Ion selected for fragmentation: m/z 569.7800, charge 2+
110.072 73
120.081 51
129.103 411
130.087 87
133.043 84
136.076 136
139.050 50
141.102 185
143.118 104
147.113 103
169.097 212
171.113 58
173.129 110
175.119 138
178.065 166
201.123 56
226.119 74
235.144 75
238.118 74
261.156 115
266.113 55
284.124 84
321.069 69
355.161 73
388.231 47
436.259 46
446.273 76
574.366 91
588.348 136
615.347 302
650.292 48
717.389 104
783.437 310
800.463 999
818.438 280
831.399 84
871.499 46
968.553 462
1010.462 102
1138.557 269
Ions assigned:
  147.113 y1
  261.156 y2
  1010.462 y8
  650.292 b5
  129.103 y1-H2O
  130.087 y1-NH3
  169.097 b2-NH3
  284.124 b3-NH3
  1138.557 precursor
  136.076 imm. Y
Ranked matches:
1. KGDWYVENK, probability 90%
Modifications: none
Monoisotopic mass: 1137.5455 Da
Precursor mass error: -0.0 ppm
Explained intensity: 26%
Bond coverage: 4 of 8
From protein: Calpain, putative cysteine peptidase, Clan CA, family C2, putative (TB927.1.2120, Q4GZ09)
Organism: Trypanosoma brucei
Precursor neutral mass: 1137.545 Da
Residues whose order the peaks leave open: G2-Y5, V6-E7

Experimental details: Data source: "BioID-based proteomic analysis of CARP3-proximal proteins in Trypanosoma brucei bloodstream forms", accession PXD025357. The sample was sourced from Trypanosoma brucei. Conditions of this sample: material: cells; time: bloodstream form. Proteins were cut into peptides with trypsin. The spectra were recorded on Q Exactive. The peak lists were processed by MaxQuant, which moves fragments of known charge to their 1+ m/z.